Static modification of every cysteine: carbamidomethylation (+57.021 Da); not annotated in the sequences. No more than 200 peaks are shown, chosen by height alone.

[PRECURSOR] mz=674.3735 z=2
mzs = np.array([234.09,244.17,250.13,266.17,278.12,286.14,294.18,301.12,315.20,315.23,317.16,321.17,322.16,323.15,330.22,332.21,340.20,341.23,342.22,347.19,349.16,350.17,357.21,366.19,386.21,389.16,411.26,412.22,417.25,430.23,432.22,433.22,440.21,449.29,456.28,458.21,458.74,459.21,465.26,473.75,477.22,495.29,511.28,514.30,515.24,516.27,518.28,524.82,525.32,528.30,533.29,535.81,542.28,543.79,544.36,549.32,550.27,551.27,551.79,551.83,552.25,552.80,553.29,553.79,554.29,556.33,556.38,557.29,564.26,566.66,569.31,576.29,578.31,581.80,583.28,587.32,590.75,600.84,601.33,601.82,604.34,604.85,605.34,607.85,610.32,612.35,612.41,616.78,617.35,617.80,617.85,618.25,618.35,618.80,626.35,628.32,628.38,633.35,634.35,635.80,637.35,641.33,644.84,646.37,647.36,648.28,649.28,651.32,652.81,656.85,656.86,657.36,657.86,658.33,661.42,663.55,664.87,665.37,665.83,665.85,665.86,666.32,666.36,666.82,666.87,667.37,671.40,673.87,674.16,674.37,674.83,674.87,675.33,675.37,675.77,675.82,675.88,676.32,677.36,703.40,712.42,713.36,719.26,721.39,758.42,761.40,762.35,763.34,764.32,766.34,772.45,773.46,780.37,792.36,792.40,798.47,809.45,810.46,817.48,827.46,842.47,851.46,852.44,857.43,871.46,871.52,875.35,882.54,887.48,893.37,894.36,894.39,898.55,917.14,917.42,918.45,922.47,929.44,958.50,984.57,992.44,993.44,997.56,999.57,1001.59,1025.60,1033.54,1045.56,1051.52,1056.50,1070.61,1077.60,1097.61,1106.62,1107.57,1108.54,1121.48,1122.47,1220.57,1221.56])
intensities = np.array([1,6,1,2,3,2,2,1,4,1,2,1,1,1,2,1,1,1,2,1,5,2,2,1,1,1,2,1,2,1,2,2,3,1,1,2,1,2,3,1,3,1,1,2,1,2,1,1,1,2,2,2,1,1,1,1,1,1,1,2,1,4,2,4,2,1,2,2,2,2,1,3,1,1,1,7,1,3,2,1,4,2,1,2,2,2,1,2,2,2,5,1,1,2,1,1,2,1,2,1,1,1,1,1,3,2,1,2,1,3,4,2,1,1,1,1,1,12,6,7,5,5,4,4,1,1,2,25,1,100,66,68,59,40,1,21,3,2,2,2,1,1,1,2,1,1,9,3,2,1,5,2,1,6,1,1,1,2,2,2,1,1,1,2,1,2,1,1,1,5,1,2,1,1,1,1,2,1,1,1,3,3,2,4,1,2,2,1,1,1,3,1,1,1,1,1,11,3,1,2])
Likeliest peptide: [+26.0157]-GGHAQVTDLKAPK (0.80); else other (0.20)
Observed mass: 1346.732 Da
Ion assignments: [(244.17, "y2"), (250.13, "a3"), (278.12, "b3"), (315.20, "y3"), (321.17, "a4"), (349.16, "b4"), (350.17, "b4 iso1"), (357.21, "internal-DLK"), (459.21, "b5-H2O"), (477.22, "b5"), (535.81, "y10^2"), (543.79, "b11-H2O^2"), (556.38, "y5"), (576.29, "b6"), (604.34, "y11^2"), (604.85, "y11^2 iso1"), (665.37, "precursor-H2O^2"), (665.85, "precursor-NH3^2"), (671.40, "y6"), (674.37, "precursor^2"), (674.87, "precursor^2 iso1"), (675.37, "precursor^2 iso2"), (772.45, "y7"), (792.36, "b8"), (871.52, "y8"), (999.57, "y9"), (1033.54, "b10"), (1070.61, "y10")]

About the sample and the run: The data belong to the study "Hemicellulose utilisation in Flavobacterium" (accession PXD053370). organism=Flavobacterium sp. F52. Conditions of this sample: strain: DSM2064 (UW101); material: whole cells; medium: minimal A medium with xyloglucan. Proteins were proteolysed with trypsin. Instrument for these spectra: Orbitrap Fusion.